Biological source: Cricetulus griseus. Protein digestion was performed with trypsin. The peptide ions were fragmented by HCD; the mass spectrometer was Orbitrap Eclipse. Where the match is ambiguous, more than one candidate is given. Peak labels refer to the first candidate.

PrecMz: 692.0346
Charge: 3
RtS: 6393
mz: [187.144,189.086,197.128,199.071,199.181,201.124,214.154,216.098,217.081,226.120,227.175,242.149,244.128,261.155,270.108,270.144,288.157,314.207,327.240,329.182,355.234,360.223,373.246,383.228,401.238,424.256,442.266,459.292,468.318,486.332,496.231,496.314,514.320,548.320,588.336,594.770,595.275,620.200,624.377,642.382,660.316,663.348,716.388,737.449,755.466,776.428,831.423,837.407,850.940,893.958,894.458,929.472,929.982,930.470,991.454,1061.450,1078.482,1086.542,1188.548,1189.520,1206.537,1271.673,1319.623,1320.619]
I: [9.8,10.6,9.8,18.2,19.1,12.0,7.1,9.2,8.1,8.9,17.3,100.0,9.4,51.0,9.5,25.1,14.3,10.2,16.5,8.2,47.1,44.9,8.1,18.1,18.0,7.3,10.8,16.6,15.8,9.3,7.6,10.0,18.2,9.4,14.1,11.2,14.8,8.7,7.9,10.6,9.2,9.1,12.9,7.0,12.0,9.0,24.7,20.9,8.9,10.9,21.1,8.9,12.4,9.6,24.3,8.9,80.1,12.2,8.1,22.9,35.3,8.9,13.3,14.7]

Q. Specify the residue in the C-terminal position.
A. Lysine (K)

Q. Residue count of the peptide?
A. 19 residues in total.

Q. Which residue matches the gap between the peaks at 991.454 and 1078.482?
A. Gap of 87.028 observed, consistent with residue mass 87.032 for serine (S).

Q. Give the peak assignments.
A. 199.18 internal-II-CO; 201.12 internal-LS; 214.15 a3; 216.10 internal-QS; 227.18 internal-II; 242.15 b3; 244.13 y2-NH3; 261.16 y2; 270.14 internal-LSS-H2O; 288.16 internal-LSS; 314.21 internal-ILS; 327.24 a4; 329.18 internal-LQS; 355.23 b4; 360.22 y3; 401.24 internal-ILSS; 442.27 y4-NH3; 459.29 y4; 468.32 b5; 496.23 y8++; 588.34 y5; 594.77 y10-H2O++; 595.28 y10-H2O++ 13C; 624.38 b7-H2O; 642.38 b7; 660.32 y11++; 716.39 y6; 737.45 b8-H2O; 755.47 b8; 831.42 y7; 991.45 y8; 1061.45 y9-NH3; 1078.48 y9; 1189.52 y10-NH3; 1206.54 y10; 1319.62 y11; 1320.62 y11 13C

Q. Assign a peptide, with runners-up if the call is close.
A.
1. GAIILSSLLQSC[Carbamidomethyl]DQEVVNK: 99%

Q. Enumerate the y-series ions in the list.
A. y2, y3, y4, y5, y6, y7, y8, y9, y10 and y11.

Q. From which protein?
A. Pumilio homolog 3 (Pum3, A0A9J7GRI4), residues 613 to 631 (not unique: other genes encoding it, 1).

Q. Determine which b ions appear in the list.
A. b3, b4, b5, b7 and b8.